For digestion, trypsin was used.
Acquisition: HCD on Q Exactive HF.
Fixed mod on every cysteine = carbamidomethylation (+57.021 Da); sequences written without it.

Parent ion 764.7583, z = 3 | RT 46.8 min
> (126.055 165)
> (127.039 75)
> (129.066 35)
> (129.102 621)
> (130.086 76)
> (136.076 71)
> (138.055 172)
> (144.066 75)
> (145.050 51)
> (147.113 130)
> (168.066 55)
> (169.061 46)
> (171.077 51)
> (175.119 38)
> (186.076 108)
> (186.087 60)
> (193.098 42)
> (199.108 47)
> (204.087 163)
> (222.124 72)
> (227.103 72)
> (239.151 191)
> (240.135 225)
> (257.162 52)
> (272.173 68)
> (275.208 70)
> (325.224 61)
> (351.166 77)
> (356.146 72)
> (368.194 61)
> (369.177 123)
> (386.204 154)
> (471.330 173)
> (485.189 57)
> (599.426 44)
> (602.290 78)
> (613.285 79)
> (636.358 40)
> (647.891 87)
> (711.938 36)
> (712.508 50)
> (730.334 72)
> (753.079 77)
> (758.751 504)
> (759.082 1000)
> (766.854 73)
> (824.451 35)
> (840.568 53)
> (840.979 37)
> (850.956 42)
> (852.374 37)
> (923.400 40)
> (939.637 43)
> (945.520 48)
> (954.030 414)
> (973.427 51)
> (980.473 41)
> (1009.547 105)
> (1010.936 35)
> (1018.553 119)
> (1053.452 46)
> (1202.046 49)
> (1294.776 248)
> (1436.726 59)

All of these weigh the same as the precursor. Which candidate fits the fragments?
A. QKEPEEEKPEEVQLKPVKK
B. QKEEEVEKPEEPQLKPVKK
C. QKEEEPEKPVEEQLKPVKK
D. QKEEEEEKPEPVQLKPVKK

A (QKEPEEEKPEEVQLKPVKK).

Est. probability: 0.99
Assignments: {"y1": 147.113, "y2": 275.208, "y4": 471.330, "y5": 599.426, "y6": 712.508, "y7": 840.568, "y8": 939.637, "y11": 1294.776, "y11++": 647.891, "y12++": 711.938, "y14++": 840.979, "y16++": 954.030, "y16+++": 636.358, "y17++": 1018.553, "b2": 257.162, "b3": 386.204, "y1-H2O": 129.102, "y1-NH3": 130.086, "y16-NH3++": 945.520, "y17-H2O++": 1009.547, "b2-H2O": 239.151, "b2-NH3": 240.135, "b3-H2O": 368.194, "b3-NH3": 369.177, "b7-H2O": 852.374, "b8-H2O": 980.473, "p-H2O+++": 758.751, "p-NH3+++": 759.082, "internal EP-CO": 199.108, "internal EP": 227.103, "internal KPV": 325.224, "internal EPE": 356.146, "internal EPEE": 485.189, "internal PEEEK": 613.285}